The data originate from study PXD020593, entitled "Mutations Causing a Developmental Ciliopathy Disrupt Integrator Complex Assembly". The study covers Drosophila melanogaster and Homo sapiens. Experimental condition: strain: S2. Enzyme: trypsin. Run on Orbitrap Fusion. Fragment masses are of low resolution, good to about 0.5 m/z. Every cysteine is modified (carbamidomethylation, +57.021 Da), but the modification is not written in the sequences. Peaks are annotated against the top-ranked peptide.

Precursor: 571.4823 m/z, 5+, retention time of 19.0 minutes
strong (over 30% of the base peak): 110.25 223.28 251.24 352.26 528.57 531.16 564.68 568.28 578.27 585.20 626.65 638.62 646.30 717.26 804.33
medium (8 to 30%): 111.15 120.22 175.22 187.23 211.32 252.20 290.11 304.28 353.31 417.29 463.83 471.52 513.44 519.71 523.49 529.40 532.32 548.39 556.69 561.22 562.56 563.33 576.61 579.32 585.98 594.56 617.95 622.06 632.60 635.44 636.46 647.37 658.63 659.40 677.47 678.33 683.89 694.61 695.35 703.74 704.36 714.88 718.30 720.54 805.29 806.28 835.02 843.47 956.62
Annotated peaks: {"imm H": 110.25, "imm F": 120.22, "y1": 175.22, "a2": 223.28, "b2": 251.24, "y2": 304.28, "b3": 352.26, "y3": 417.29, "y9^2+ or b9^2+": 528.57, "y4": 531.16, "y4 13C": 532.32, "b5": 578.27, "b5 13C": 579.32, "b10^2+ or y10^2+": 585.20, "y11^2+": 635.44, "y5": 646.30, "b6": 677.47, "y12^2+": 703.74, "y6": 717.26, "y6 13C": 718.30, "y7": 804.33, "y16^2+": 956.62}
Rank 1: HLTPEVQHNIFMHTINHSADNLER
Reliability: near certain, 99%
Mods: none
Molecular formula: C123H189N39O38S
Monoisotopic mass: 2852.3776 Da
Error: -0.9 ppm
Backbone bonds with an ion: 14 of 23
Source protein: Integrator complex subunit 10 (IntS10, Q9VZM7)
Taxon: Drosophila melanogaster
Precursor neutral mass: 2852.375 Da
Residues the ladder does not order: H1-L2, P4-E5, Q7-H8, N9-M12, T14-H17